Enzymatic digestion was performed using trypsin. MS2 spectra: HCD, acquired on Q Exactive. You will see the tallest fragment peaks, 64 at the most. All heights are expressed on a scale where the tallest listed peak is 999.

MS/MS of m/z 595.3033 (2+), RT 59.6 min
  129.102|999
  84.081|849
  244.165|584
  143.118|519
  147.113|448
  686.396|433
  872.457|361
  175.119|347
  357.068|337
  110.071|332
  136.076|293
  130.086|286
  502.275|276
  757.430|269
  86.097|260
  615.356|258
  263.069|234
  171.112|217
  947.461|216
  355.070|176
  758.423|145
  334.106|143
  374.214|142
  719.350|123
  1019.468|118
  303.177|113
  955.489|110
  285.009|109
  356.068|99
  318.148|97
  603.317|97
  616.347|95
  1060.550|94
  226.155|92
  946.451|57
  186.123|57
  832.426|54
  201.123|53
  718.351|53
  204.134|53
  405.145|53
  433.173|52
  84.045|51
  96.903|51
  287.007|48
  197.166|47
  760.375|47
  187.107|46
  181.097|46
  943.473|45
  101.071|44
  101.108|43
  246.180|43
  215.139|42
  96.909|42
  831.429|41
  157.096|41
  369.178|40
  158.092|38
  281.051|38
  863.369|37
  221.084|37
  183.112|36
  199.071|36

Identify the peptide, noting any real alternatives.
AVM[+15.9949]DAAIQAGAR
Match confidence: 0.99
Other candidates: -

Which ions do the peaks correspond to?
143.118,a2+
686.396,y7+
872.457,y9+
175.119,y1+
502.275,y5+
757.430,y8+
86.097,imm(L/I)
615.356,y6+
171.112,b2+
334.106,internal-M[+15.9949]DA
374.214,y4+
303.177,y3+
955.489,y10-CH4SO+
318.148,b3+
405.145,internal-M[+15.9949]DAA
433.173,b4+
84.045,imm(Q-NH3)
101.071,imm(Q)
369.178,b4-CH4SO+
158.092,y1-NH3+

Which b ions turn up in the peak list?
b2, b3 and b4.

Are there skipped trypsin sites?
No missed cleavages.

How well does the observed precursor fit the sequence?
Theoretical m/z 595.3033; mass error -0.1 ppm.